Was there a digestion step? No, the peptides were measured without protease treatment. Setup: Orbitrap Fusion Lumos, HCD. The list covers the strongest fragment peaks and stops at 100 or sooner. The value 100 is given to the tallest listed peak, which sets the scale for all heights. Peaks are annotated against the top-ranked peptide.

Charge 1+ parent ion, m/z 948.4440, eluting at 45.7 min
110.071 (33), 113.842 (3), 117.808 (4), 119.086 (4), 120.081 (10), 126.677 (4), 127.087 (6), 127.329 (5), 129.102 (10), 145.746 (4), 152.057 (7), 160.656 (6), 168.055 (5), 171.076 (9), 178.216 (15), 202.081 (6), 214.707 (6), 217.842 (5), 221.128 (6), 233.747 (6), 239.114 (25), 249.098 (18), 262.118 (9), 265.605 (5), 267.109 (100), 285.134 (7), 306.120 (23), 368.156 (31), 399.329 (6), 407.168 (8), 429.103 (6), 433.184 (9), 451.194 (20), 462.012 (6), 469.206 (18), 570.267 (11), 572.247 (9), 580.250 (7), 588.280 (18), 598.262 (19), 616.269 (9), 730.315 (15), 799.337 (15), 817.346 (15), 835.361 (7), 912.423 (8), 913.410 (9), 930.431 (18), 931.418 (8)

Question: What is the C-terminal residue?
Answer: Leucine or isoleucine, symbol L/I.

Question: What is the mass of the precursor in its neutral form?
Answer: 947.437 Da, from (m/z − 1.00728) × 1.

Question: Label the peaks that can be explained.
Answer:
mz,ion
267.109,b2
368.156,b3
469.206,b4
616.269,b5
730.315,b6
817.346,b7
451.194,b4-H2O
598.262,b5-H2O
799.337,b7-H2O
239.114,a2
588.280,a5
930.431,precursor-H2O
931.418,precursor-NH3
202.081,internal NS
262.118,internal FN
110.071,Imm-H
120.081,Imm-F

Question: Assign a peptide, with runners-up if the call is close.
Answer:
1) HETTFNSI, probability 0.99

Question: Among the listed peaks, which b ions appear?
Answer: b2, b3, b4, b5, b6 and b7.